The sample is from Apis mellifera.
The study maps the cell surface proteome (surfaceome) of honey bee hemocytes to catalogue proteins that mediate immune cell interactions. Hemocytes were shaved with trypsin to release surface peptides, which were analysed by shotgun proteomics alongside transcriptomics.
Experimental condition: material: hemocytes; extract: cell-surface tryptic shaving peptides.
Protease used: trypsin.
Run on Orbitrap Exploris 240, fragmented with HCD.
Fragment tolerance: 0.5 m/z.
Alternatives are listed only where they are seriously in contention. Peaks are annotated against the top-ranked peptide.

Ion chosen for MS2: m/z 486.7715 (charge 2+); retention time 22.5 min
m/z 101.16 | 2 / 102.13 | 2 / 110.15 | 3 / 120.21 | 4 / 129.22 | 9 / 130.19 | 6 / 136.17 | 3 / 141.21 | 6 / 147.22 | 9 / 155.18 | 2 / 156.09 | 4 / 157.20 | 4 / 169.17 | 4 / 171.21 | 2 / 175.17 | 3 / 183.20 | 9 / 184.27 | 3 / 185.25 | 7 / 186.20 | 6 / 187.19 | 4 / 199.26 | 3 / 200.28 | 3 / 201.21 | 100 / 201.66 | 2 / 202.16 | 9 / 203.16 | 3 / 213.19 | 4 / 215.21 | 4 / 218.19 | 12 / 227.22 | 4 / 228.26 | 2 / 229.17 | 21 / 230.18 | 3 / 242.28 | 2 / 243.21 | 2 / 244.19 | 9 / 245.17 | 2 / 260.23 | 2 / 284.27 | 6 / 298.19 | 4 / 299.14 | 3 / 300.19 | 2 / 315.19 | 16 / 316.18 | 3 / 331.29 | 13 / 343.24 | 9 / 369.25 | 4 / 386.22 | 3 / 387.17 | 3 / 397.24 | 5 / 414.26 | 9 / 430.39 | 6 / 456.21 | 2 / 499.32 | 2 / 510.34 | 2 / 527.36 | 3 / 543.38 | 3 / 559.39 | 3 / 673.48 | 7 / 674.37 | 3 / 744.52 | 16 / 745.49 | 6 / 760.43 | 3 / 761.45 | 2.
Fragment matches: 201.21 [a2] | 229.17 [b2] | 744.52 [y7] | 331.29 [y3] | 218.19 [y2] | 147.22 [y1] | 414.26 [b4] | 129.22 [y1-H2O] | 673.48 [y6] | 430.39 [y4] | 745.49 [y7 iso1] | 397.24 [b4-NH3] | 559.39 [y5] | 674.37 [y6 iso1] | 543.38 [b5]
First choice: DLANEVLAK
Conf.: firm
Modified residues: none
Monoisotopic mass: 971.5288 Da
Precursor mass error: -0.3 ppm
Protein match: Laminin subunit beta-2 (LOC726736, A0A7M7H5U2)
Precursor neutral mass: 971.528 Da
Stretches of unproven order: D1-L2